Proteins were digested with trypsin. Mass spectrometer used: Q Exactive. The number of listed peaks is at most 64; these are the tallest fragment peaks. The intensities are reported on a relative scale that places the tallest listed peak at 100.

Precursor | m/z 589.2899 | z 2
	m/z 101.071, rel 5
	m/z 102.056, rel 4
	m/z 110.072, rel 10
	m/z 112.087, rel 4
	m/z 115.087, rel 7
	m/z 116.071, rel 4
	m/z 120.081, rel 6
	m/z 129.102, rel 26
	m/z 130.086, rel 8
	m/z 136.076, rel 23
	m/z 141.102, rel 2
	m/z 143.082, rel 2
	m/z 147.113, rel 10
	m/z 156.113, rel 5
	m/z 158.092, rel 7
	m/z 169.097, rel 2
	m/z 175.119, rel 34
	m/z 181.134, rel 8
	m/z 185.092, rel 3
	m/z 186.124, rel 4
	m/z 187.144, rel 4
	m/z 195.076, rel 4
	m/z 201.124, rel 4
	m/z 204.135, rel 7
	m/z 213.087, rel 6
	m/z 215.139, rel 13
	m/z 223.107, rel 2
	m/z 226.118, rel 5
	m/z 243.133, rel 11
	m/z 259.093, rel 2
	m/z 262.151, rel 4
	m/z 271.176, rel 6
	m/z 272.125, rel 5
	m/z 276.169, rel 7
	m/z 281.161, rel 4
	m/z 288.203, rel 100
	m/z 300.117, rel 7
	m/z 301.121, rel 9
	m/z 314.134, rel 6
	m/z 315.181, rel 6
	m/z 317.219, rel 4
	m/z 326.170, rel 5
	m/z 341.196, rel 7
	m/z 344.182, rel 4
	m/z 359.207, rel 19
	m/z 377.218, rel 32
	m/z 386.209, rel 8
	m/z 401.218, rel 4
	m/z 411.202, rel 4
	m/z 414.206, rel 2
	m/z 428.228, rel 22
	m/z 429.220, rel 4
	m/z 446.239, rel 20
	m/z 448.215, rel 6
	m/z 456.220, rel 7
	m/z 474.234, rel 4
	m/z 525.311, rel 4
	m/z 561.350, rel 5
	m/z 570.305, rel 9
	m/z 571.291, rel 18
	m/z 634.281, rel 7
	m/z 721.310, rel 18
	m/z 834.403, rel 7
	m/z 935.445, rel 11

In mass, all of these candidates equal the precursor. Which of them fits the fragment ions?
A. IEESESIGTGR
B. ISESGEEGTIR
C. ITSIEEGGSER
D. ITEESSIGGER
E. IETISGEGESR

Final answer: E, IETISGEGESR.

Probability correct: 99%
Identified fragments:
102.06: Imm-E
112.09: Imm-R-NH3
158.09: y1-NH3
175.12: y1
215.14: a2
243.13: b2
262.15: y2
326.17: b3-H2O
344.18: b3
448.22: y4
634.28: y6
721.31: y7
834.40: y8
935.45: y9